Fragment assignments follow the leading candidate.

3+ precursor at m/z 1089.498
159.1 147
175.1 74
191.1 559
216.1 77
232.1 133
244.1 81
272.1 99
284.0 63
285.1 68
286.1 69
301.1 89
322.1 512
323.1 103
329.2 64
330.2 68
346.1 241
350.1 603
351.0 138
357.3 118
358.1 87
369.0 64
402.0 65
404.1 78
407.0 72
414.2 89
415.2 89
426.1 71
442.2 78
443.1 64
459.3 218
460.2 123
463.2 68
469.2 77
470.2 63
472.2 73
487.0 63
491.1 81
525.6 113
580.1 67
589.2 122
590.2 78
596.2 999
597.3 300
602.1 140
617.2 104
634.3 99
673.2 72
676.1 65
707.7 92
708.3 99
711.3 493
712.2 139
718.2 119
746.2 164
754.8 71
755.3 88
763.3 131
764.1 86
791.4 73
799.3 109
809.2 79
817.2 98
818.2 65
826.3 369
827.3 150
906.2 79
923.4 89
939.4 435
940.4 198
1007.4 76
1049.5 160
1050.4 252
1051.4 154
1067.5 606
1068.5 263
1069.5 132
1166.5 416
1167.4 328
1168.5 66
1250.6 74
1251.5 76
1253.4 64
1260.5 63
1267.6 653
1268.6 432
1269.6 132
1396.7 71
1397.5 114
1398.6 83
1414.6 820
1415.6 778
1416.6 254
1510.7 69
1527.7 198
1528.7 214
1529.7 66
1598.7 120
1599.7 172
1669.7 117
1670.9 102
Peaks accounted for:
y1	175.1
y2	232.1
y3	346.1
y4	459.3
y5	596.2
y6	711.3
y7	826.3
y8	939.4
y9	1067.5
y10	1166.5
y11	1267.6
y12	1414.6
y13	1527.7
y14	1598.7
y15	1669.7
y19++	1007.4
b2	350.1
b3	463.2
b6	763.3
b7	923.4
b10	1253.4
b14++	799.3
y3-NH3	329.2
y4-NH3	442.2
y9-H2O	1049.5
y9-NH3	1050.4
y11-NH3	1250.6
y12-H2O	1396.7
y12-NH3	1397.5
y13-NH3	1510.7
b5-NH3	617.2
b6-NH3	746.2
b7-NH3	906.2
a2	322.1
b5 or y11++	634.3
imm. W	159.1
b2 isotope	351.0
y5 isotope	597.3
y6 isotope	712.2
y7 isotope	827.3
y8 isotope	940.4
y9-NH3 isotope	1051.4
y9 isotope	1068.5
y10 isotope	1167.4
y11 isotope	1268.6
y12-NH3 isotope	1398.6
y12 isotope	1415.6
y13 isotope	1528.7
y15 isotope	1670.9
Call: YWLGNEC[Carbamidomethyl]SQDESGAAAIFTVQLDDHLNGR - 99%
PTMs: carbamidomethylation on C7
Molecular formula: C140H208N40O49S
Explained intensity: 71%
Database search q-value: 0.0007
Neutral mass: 3265.472 Da
Residues whose order the peaks leave open: Y1-W2, G4-E6, S8-D10, E11-A14

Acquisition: Proteins were cut into peptides with trypsin. Precursors were fragmented using HCD. Fragment tolerance: 0.5 m/z.